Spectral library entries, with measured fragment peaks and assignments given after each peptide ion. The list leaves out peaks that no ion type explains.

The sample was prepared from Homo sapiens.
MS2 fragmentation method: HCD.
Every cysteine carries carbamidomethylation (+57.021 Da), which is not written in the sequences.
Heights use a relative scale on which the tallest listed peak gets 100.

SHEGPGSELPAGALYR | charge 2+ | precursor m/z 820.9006
110.0712;28.9(immonium H) 136.0759;9.8(immonium Y) 175.1183;27.4(y1)
197.1023;12.8(a2) 225.0975;100.0(b2) 297.1535;17.5(int PAGA)
321.1562;6.4(y2-17) 336.1310;10.4(b3-18) 354.1394;39.7(b3)
411.1623;15.9(b4) 747.4106;36.1(y7) 768.3907;6.9(y15-18^2+)
777.3979;9.2(y15^2+) 811.8986;7.8(prec-18^2+) 860.4932;14.2(y8)
989.5352;9.9(y9) 1076.5751;9.4(y10) 1230.6498;29.1(y12)
1269.6388;4.0(y13-18) 1287.6671;44.3(y13) 1398.7013;6.8(y14-18)
1416.7086;29.8(y14)
Certainty: 99%

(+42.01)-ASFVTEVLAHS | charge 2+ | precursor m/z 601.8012
84.0434;4.5(immonium E-18) 86.0958;32.5(immonium L/I) 102.0541;7.8(immonium E)
110.0701;19.4(immonium H) 114.0546;1.8(b1) 120.0793;100.0(immonium F)
183.0739;2.7(b2-18) 183.1122;1.7(int VT-18) 201.0840;11.2(b2)
201.1210;8.7(int VT) 207.1099;21.0(int SF-28) 209.1006;8.3(int AH)
225.0952;8.6(y2-18) 231.0946;3.6(int TE) 235.1038;11.2(int SF)
243.1055;38.9(y2) 296.1325;6.2(y3-18) 314.1412;18.1(y3)
320.1564;11.8(a3) 322.1818;2.3(int LAH) 330.1375;31.4(b3-18)
342.1969;1.8(int EVL) 348.1508;30.8(b3) 348.1886;2.9(int FVT)
427.2249;15.9(y4) 443.2439;1.9(int TEVL) 447.2186;8.3(b4)
526.2933;9.3(y5) 530.2557;5.9(b5-18) 655.3289;11.3(y6)
659.2924;2.6(b6-18) 738.3710;6.0(y7-18) 756.3790;33.1(y7)
837.4326;3.2(y8-18) 855.4454;17.6(y8)
Certainty: 99%